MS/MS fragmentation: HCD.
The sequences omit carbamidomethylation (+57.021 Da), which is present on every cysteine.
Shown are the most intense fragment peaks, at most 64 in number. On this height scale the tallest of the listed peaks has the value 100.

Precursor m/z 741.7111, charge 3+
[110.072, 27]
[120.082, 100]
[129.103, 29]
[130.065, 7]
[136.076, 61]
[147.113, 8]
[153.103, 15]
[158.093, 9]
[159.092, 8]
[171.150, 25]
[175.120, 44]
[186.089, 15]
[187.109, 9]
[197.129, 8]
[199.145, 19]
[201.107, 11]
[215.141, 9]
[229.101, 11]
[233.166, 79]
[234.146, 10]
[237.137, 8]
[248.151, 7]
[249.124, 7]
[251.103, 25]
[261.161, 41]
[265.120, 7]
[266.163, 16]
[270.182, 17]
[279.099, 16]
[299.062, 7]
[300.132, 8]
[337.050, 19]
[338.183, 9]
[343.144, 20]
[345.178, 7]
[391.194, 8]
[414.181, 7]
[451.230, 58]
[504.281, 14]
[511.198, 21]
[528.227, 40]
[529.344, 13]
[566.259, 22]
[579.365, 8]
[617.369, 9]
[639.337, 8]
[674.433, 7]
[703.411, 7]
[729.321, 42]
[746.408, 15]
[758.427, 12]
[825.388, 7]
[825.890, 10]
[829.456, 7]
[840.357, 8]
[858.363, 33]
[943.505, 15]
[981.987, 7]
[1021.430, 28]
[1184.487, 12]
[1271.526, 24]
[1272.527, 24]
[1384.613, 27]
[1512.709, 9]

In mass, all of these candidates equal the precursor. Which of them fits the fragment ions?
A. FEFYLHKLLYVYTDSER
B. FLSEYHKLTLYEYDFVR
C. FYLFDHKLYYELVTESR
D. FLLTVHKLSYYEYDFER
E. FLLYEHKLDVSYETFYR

(D)

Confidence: confident, 99%
Peaks accounted for: 175.120 y1 | 451.230 y3 | 566.259 y4 | 729.321 y5 | 858.363 y6 | 1021.430 y7 | 1184.487 y8 | 1271.526 y9 | 1384.613 y10 | 1512.709 y11 | 825.388 y12^2 | 981.987 y15^2 | 261.161 b2 | 158.093 y1-NH3 | 840.357 y6-H2O | 233.166 a2 | 197.129 internal LT-H2O | 215.141 internal LT | 237.137 internal VH | 251.103 internal SY | 266.163 internal HK | 279.099 internal YD | 338.183 internal TVH | 110.072 imm. H | 120.082 imm. F | 136.076 imm. Y | 825.890 y12^2+i | 1272.527 y9+i